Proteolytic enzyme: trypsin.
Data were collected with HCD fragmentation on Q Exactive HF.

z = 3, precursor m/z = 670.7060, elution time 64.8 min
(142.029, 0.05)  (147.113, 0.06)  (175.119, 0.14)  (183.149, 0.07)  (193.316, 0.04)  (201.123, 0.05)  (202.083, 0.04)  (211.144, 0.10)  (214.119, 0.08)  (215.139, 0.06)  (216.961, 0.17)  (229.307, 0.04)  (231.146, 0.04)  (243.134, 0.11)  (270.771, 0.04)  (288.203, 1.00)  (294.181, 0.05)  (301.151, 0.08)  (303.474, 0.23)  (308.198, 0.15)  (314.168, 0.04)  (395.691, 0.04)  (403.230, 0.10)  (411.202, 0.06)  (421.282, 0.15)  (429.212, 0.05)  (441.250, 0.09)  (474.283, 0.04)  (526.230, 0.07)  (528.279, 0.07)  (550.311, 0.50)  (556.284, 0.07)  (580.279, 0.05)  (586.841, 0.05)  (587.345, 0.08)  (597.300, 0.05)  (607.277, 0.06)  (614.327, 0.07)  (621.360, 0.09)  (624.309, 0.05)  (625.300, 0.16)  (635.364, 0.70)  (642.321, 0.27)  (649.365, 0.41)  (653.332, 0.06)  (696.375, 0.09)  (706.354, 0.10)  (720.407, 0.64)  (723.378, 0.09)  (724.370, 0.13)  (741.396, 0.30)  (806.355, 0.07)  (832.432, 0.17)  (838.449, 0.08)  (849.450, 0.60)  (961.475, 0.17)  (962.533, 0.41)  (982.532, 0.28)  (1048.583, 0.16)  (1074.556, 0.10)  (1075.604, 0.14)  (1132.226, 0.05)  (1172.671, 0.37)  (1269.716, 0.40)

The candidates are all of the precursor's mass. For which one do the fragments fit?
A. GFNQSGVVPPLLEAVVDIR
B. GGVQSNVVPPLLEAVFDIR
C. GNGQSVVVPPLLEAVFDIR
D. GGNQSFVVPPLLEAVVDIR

B

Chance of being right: 0.99
Peaks accounted for:
ion	m/z
y1	175.119
y2	288.203
y3	403.230
y5	649.365
y6	720.407
y7	849.450
y8	962.533
y9	1075.604
y10	1172.671
y10²⁺	586.841
y11	1269.716
y11²⁺	635.364
b3	214.119
b5	429.212
b7	642.321
b8	741.396
b9	838.449
b11	1048.583
y7-NH3	832.432
b5-H2O	411.202
b6-NH3	526.230
b7-H2O	624.309
b7-NH3	625.300
b8-H2O	723.378
b8-NH3	724.370
a7	614.327
int. PL-CO	183.149
int. SN	202.083
int. PL	211.144
int. LE-CO	215.139
int. LE	243.134
int. VPP	294.181
int. SNV	301.151
int. PPL	308.198
int. PPLL	421.282
int. PPLLEA	621.360
y10²⁺+i	587.345